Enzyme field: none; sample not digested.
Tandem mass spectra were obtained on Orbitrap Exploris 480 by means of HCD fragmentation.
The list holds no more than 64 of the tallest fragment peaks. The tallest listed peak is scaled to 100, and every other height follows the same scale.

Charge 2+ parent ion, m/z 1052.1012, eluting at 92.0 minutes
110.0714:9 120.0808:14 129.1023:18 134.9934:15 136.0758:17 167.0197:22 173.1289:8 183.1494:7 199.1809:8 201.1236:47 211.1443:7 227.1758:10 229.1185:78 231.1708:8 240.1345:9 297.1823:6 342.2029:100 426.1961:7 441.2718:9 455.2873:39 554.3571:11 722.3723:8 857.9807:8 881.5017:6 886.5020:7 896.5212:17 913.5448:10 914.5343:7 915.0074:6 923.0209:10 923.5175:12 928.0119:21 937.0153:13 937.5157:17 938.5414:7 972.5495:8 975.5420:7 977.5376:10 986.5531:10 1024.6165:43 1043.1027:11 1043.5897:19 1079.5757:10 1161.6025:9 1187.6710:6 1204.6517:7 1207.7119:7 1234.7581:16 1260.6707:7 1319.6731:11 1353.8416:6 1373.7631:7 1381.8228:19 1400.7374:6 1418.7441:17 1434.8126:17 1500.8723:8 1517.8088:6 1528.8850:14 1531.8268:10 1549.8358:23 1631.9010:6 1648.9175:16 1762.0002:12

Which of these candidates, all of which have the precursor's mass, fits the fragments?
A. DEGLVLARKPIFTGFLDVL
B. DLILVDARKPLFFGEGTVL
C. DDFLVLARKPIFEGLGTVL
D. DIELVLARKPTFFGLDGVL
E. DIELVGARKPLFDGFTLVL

Option B. Matched ions (b and y): 3 for A, 20 for B, 5 for C, 4 for D and 4 for E.

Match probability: 99%
Marked peaks:
y2+ 231.1708
y7+ 722.3723
y10+ 1079.5757
y13+ 1434.8126
y14+ 1549.8358
y15+ 1648.9175
y16+ 1762.0002
y16++ 881.5017
b2+ 229.1185
b3+ 342.2029
b4+ 455.2873
b5+ 554.3571
b8+ 896.5212
b9+ 1024.6165
b11+ 1234.7581
b12+ 1381.8228
b13+ 1528.8850
b15++ 857.9807
b17++ 937.0153
b18++ 986.5531
y14-H2O+ 1531.8268
b17-H2O++ 928.0119
b18-H2O++ 977.5376
a2+ 201.1236
precursor-NH3++ 1043.5897
PL-CO internal 183.1494
LI-CO internal 199.1809
PL internal 211.1443
LI internal 227.1758
ILVD internal 441.2718
F immonium 120.0808
b17++ isotope 937.5157